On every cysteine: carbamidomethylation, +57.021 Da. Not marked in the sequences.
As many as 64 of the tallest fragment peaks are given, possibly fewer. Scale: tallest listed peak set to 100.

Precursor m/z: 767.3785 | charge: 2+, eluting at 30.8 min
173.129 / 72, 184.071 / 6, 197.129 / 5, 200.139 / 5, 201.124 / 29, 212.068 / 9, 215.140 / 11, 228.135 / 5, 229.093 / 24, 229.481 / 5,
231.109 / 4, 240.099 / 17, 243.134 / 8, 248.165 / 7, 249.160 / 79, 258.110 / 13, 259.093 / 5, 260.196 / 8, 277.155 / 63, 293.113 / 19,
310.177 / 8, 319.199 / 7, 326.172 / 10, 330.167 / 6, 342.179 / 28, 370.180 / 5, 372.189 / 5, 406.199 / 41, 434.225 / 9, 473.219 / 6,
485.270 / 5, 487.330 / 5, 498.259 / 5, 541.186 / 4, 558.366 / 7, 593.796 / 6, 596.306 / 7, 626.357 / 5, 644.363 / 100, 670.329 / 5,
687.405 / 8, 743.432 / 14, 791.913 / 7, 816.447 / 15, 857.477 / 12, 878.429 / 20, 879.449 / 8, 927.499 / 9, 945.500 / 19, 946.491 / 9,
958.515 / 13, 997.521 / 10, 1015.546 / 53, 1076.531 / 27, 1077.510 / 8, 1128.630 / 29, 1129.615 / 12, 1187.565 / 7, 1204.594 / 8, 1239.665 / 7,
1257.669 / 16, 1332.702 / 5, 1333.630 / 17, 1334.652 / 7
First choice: SIEQMEEEANLIK
Probability correct: 99%
Mods: none
Formula: C64H108N16O25S
Precursor mass error: +2.1 ppm
Bond coverage: 9 of 12
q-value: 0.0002
Observed mass: 1532.742 Da
Order not fixed by the main ion series: S1-I2, N10-L11, I12-K13
Ion assignments: 173.129 -> a2 | 201.124 -> b2 | 260.196 -> y2 | 330.167 -> b3 | 487.330 -> y4 | 558.366 -> y5 | 593.796 -> y10-H2O^2 | 687.405 -> y6 | 816.447 -> y7 | 945.500 -> y8 | 1076.531 -> y9 | 1187.565 -> y10-NH3 | 1204.594 -> y10 | 1333.630 -> y11
Another precursor seems to contribute: LYELGTNVPLDATK [z=2] - 277.155 -> b2 | 319.199 -> y3 | 406.199 -> b3 | 434.225 -> y4 | 644.363 -> y6 | 743.432 -> y7 | 857.477 -> y8 | 1015.546 -> y10 | 1128.630 -> y11 | 1257.669 -> y12

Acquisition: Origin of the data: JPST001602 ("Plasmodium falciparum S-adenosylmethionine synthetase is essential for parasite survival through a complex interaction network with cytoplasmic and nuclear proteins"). Recorded for this sample: organism: Plasmodium falciparum; strain: NF54; extract: streptavidin pull-down of biotinylated proteins; method: nanoLC-MS/MS Orbitrap Exploris 480 DDA positive mode. The digestion used trypsin. Dissociation method: HCD.